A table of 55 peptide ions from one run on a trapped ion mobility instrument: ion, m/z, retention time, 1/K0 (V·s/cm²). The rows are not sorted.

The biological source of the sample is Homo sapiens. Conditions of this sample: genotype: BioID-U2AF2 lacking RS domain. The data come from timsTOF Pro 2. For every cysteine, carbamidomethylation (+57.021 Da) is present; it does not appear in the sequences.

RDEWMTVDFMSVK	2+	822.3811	77.6	1.077
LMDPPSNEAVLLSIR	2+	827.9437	80.2	1.075
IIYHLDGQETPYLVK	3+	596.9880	63.6	0.908
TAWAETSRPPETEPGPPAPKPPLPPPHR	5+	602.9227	55.4	0.959
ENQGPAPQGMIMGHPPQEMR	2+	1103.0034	56.0	1.227
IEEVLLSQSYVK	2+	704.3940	66.5	1.052
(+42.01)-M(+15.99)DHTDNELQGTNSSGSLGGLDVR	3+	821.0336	62.3	1.082
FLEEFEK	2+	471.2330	57.6	0.841
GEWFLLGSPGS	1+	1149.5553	93.3	1.410
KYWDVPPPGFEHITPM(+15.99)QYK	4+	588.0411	67.7	0.918
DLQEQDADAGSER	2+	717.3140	31.7	0.999
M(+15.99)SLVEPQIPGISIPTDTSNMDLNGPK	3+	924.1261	90.3	1.058
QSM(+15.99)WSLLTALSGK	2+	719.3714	86.0	0.985
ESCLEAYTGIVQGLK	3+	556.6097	79.3	0.880
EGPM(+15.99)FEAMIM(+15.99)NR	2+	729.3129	62.2	1.009
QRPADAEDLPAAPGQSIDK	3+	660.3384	48.0	0.901
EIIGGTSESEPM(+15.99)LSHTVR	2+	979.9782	51.1	1.162
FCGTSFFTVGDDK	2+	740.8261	71.1	1.038
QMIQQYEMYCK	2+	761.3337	54.7	1.035
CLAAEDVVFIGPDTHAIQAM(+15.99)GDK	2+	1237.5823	74.4	1.346
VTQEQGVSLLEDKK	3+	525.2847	45.0	0.845
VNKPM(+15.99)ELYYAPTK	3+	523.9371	42.2	0.858
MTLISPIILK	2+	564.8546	83.7	0.913
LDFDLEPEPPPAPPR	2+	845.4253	76.0	1.077
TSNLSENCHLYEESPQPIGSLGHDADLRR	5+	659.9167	58.9	0.968
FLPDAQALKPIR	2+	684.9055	60.3	1.059
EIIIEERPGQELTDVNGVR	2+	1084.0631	65.1	1.256
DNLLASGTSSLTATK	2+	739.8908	61.7	1.071
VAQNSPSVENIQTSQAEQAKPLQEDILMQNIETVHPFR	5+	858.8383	83.3	1.087
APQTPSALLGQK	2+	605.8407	50.8	0.946
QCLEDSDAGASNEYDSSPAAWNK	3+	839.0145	57.2	0.979
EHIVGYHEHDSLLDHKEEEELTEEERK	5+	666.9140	47.2	0.947
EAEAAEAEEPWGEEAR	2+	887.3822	52.9	1.109
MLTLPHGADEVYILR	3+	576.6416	77.0	0.858
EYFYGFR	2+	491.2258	61.0	0.832
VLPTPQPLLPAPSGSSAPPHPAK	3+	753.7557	65.0	1.093
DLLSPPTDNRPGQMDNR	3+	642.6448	54.2	0.878
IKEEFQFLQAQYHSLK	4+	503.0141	64.8	0.844
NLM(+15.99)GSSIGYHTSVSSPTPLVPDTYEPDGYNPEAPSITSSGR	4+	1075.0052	78.0	0.998
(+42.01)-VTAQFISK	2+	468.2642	56.9	0.820
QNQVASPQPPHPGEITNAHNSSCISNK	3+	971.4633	42.1	1.079
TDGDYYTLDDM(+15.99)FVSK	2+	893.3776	68.5	1.113
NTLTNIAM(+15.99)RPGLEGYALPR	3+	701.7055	69.6	1.005
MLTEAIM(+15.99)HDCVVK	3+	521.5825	51.8	0.842
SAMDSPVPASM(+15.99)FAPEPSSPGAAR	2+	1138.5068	64.7	1.241
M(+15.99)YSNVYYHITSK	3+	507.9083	43.6	0.842
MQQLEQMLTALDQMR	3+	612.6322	95.7	0.911
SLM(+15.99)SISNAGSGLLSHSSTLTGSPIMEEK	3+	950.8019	77.2	1.065
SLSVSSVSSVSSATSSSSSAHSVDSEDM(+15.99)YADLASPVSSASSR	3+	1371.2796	70.0	1.235
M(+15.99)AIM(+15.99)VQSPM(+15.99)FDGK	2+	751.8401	55.2	1.029
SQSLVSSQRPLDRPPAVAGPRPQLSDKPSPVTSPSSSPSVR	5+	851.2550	57.0	1.059
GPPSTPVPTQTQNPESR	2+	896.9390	41.4	1.099
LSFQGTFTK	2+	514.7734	56.6	0.863
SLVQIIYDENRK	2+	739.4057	61.1	1.055
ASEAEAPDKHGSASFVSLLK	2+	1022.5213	57.2	1.253